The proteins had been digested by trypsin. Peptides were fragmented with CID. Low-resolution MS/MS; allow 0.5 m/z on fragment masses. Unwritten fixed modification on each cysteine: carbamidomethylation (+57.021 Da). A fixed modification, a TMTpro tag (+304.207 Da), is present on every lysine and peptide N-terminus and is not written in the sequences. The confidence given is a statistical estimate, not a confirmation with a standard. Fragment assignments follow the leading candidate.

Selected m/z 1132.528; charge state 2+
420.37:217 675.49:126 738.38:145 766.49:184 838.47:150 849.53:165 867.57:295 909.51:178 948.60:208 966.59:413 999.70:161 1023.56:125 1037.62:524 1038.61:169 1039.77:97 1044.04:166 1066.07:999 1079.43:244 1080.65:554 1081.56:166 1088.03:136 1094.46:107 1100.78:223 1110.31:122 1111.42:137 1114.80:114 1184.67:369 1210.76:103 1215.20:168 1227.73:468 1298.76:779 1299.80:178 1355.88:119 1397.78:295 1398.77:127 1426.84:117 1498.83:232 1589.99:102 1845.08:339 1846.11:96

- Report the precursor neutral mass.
  (m/z − 1.00728) × 2 = 2263.041 Da.

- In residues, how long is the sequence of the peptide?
  16 residues in total.

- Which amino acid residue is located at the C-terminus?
  R = arginine.

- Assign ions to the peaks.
  675.49 = y5; 838.47 = y6; 909.51 = y7; 1023.56 = y8; 1080.65 = y9; 1227.73 = y10; 1298.76 = y11; 1397.78 = y12; 1498.83 = y13; 1845.08 = y15; 420.37 = b1; 766.49 = b3; 867.57 = b4; 966.59 = b5; 1037.62 = b6; 1184.67 = b7; 1355.88 = b9; 1426.84 = b10; 1589.99 = b11; 849.53 = b4-18; 948.60 = b5-18; 738.38 = a3; 1038.61 = b6 iso1; 1081.56 = y9 iso1; 1299.80 = y11 iso1; 1398.77 = y12 iso1; 1846.11 = y15 iso1

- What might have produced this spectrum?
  {"DCWTVAFGNAYNQEER": 0.99}

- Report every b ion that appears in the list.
  b1, b3, b4, b5, b6, b7, b9, b10 and b11.